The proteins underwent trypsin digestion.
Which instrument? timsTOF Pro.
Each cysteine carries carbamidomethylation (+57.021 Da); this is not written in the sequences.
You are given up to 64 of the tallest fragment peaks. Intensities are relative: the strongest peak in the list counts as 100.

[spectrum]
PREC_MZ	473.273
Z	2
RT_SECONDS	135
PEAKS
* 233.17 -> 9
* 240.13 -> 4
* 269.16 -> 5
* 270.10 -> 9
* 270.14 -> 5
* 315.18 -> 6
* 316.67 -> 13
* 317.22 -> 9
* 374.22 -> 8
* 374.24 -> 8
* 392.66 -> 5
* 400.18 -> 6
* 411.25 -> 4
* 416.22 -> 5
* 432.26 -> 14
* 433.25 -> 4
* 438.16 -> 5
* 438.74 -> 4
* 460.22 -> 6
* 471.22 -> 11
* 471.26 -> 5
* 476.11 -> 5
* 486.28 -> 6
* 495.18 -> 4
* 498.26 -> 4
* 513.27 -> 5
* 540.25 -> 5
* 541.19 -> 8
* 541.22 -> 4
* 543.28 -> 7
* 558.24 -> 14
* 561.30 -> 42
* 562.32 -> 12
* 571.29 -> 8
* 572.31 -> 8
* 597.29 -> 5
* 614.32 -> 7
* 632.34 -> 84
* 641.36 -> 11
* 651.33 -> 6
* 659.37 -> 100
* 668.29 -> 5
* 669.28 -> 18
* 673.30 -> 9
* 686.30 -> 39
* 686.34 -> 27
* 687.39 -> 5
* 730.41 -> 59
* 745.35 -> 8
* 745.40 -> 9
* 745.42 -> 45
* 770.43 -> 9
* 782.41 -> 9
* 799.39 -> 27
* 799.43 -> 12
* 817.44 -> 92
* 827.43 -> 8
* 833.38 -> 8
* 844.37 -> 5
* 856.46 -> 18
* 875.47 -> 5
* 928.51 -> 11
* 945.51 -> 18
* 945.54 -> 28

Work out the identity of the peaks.
659.37 is y7, 817.44 is y9, 730.41 is y8, 945.54 is prec, 686.34 is b8, 562.32 is y6, 799.43 is b9, 641.36 is y7-H2O, 782.41 is b9-NH3, 317.22 is y3, 374.24 is y4, 572.31 is b6, 400.18 is internal PSTGG, 513.27 is internal PSTGGI, 269.16 is b3-H2O, 270.14 is b3-NH3, 471.26 is b5

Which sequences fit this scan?
KSAPSTGGIK 99%

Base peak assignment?
The peak at m/z 659.37 is assigned to y7, which represents the last 7 residues (PSTGGIK), charge 1+.

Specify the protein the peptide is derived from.
Core Histone H2A/H2B/H3 domain-containing protein (EDS130_LOCUS7604, A0A813WJQ7, Adineta ricciae), residues 41 to 50 (shared; other genes: 2).